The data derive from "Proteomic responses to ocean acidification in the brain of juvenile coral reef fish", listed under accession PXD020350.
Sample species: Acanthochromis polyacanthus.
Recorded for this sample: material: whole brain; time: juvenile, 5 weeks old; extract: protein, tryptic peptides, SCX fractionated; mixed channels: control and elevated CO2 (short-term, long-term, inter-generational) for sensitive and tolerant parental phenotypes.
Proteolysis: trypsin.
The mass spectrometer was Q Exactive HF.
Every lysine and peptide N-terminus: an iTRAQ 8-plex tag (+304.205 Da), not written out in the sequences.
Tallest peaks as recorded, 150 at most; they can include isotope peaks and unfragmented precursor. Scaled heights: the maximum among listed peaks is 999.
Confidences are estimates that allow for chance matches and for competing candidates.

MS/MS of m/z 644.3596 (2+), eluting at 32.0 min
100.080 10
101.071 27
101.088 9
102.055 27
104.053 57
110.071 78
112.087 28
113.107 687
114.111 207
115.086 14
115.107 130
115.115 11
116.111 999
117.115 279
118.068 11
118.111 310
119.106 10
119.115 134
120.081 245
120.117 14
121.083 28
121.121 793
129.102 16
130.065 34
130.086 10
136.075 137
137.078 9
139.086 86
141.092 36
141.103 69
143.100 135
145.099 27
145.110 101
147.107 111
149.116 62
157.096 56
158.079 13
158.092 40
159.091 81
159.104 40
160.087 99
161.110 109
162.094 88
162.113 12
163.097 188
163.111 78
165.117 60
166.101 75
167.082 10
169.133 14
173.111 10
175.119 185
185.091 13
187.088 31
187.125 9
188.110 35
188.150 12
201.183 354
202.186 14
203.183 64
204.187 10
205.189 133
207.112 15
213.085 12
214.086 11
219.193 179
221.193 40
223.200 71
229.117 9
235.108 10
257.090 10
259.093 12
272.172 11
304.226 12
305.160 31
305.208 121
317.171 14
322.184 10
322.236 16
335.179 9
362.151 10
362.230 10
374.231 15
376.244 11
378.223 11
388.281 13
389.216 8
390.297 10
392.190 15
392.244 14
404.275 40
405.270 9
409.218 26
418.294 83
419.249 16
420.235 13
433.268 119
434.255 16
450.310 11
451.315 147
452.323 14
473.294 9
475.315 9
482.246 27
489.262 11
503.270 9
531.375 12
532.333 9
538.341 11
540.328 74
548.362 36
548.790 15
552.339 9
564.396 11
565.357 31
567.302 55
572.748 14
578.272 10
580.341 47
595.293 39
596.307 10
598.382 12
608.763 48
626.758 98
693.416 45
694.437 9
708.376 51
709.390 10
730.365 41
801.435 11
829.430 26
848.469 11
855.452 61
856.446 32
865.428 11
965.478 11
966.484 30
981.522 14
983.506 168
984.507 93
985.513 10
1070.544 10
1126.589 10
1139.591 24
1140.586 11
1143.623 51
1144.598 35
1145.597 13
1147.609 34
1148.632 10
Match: QFLWSFR
Confidence: 90%
Intensity explained: 48% | Backbone bonds with an ion: 6 of 6 | Order not shown by the fragments: none
What each peak is: y1 175.12 | y2 322.18 | y3 409.22 | y4 595.29 | y5 708.38 | y6 855.45 | b1 433.27 | b2 580.34 | b3 693.42 | y1-17 158.09 | y2-17 305.16 | y3-17 392.19 | y4-17 578.27 | a1 405.27 | a2 552.34 | imm(Q) 101.07 | imm(R-17) 112.09 | imm(W) 159.09 | intact tag 305.21 | reporter 113.11 | reporter 114.11 | reporter 115.11 | reporter 115.12 | reporter 116.11 | reporter 117.12 | reporter 118.11 | reporter 119.11 | reporter 119.12 | reporter 120.12 | reporter 121.12